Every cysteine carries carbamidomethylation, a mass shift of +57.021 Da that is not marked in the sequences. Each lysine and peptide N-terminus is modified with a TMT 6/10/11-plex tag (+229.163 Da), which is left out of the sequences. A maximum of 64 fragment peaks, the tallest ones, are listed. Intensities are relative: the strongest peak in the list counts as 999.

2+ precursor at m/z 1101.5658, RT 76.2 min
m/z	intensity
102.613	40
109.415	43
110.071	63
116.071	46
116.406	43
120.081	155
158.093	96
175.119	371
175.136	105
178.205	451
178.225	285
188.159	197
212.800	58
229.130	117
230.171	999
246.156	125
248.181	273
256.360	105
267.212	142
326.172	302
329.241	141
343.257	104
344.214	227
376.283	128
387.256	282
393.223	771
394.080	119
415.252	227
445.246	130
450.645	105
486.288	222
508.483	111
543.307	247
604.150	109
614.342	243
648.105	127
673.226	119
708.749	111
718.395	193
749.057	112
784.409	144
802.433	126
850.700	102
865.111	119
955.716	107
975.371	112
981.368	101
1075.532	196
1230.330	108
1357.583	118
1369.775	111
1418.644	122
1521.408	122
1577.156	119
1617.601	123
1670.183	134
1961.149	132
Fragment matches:
imm F: 120.081
y1-NH3+: 158.093
y1+: 175.119
y2-NH3+: 229.130
cleaved tag: 230.171
y2+: 246.156
int PLD: 326.172
b2+: 344.214
a3+: 387.256
y3+: 393.223
b3+: 415.252
b4+: 486.288
b5+: 543.307
b6+: 614.342
y6+: 718.395
b8-H2O+: 784.409
b8+: 802.433
b10+: 1075.532
Call: GGAAGATSLCFVYPLDFAR (confidence 0.99)
Modifications: only the fixed ones; Chemical formula: C97[13C]4H153N24[15N]O28S; Monoisotopic mass: 2201.1142 Da; Mass error: +1.3 ppm; Cleavages seen: 11 of 18; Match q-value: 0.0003; Cleavage: one end was not made by the enzyme; Order taken from the database: G1-G2, T7-S8, L9-C10, F11-Y13, P14-D16

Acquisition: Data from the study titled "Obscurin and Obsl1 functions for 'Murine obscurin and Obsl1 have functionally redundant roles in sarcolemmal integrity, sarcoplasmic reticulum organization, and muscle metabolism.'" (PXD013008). Species of origin: Mus musculus. The sample: run type: fraction series; material: soleus muscle. enzyme=trypsin. The instrument was LTQ Orbitrap Elite, and the fragmentation method was HCD.